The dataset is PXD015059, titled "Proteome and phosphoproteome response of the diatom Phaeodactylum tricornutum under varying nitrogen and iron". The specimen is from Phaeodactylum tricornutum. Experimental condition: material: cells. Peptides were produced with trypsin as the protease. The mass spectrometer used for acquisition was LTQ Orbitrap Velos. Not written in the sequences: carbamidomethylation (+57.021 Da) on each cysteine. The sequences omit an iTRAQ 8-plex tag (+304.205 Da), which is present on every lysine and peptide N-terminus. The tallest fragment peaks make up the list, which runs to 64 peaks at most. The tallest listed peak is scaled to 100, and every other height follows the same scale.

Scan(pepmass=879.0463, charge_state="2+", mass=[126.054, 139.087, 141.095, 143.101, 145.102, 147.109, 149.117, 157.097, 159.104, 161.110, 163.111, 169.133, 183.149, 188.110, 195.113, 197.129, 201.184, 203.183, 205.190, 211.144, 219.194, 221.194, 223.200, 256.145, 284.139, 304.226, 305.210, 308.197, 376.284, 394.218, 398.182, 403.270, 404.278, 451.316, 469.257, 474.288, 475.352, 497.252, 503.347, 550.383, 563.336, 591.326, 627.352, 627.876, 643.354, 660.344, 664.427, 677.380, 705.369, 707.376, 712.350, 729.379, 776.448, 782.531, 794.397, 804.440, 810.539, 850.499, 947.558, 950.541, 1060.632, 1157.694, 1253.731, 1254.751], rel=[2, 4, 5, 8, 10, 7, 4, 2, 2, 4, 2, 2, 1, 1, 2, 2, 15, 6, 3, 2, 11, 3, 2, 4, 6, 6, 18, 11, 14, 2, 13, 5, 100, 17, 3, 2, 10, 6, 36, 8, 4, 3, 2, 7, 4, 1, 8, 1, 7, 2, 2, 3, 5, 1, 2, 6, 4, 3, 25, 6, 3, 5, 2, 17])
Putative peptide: VVPPLPWNVK
Estimated probability: 0.99
Chemical formula: C71[13C]14H137N19[15N]2O18
Intensity explained: 70%
Backbone bonds with an ion: 9 of 9
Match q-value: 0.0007
Protein's organism: Phaeodactylum tricornutum
Neutral mass: 1756.078 Da
Stretches of unproven order: none
Peak identities: y1 = 451.316, y2 = 550.383, y3 = 664.427, y4 = 850.499, y5 = 947.558, y5^2 = 474.288, y6 = 1060.632, y7 = 1157.694, y8 = 1254.751, y8^2 = 627.876, b1 = 404.278, b2 = 503.347, b5 = 810.539, a1 = 376.284, a2 = 475.352, internal VP-CO = 169.133, internal PL-CO = 183.149, internal PP = 195.113, internal VP = 197.129, internal PL = 211.144, internal PW-CO = 256.145, internal PW = 284.139, internal PPL = 308.197, internal PWN = 398.182, internal PWNV = 497.252, internal PPLPW = 591.326, internal PPLPWN = 705.369, intact tag = 305.210